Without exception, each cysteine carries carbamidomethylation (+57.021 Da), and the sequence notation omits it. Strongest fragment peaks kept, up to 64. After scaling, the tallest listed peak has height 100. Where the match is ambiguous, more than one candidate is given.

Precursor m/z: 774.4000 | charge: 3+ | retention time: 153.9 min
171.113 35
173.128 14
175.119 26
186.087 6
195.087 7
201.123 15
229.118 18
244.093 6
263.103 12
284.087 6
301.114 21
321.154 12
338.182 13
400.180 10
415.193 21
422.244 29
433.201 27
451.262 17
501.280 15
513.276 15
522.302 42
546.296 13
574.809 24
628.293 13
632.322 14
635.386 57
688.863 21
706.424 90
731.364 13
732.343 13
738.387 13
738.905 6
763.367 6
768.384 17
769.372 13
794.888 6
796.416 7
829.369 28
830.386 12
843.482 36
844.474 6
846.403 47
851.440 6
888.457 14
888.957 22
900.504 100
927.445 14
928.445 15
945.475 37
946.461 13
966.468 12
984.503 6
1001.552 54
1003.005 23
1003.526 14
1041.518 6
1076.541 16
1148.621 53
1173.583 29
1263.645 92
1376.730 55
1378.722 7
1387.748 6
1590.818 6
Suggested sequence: [Acetyl]-KFDLGQDVIDFTGHALALYR (confidence 0.99)
PTMs: acetylation on the N-terminus
Theoretical neutral mass: 2320.1852 Da
Mass error: -3.0 ppm
Matched intensity: 83%
Cleavages seen: 17 of 19
Precursor neutral mass: 2320.178 Da
Order not fixed by the main ion series: F2-D3, G5-Q6
What each peak is: y1 = 175.119 | y2 = 338.182 | y3 = 451.262 | y4 = 522.302 | y5 = 635.386 | y6 = 706.424 | y7 = 843.482 | y7^2+ = 422.244 | y8 = 900.504 | y9 = 1001.552 | y9^2+ = 501.280 | y10 = 1148.621 | y10^2+ = 574.809 | y11 = 1263.645 | y11^2+ = 632.322 | y12 = 1376.730 | y12^2+ = 688.863 | y14 = 1590.818 | y16^2+ = 888.457 | b1 = 171.113 | b3 = 433.201 | b4 = 546.296 | b6 = 731.364 | b7 = 846.403 | b8 = 945.475 | b10 = 1173.583 | y2-NH3 = 321.154 | y15-NH3^2+ = 851.440 | b3-H2O = 415.193 | b7-NH3 = 829.369 | b8-H2O = 927.445 | b8-NH3 = 928.445 | b9-NH3 = 1041.518 | int GQ = 186.087 | int GH = 195.087 | int DL-CO = 201.123 | int DL = 229.118 | int QD = 244.093 | int FD = 263.103 | int GQD = 301.114 | int GQDV = 400.180 | y16^2+ M+1 = 888.957

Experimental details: This one is from Homo sapiens. Sample details: material: monocyte culture supernatant (secretome); method: SDS-PAGE in-gel digest, nanoLC-MS/MS Q Exactive HCD, label-free. Digest: trypsin. Spectra were acquired by HCD fragmentation.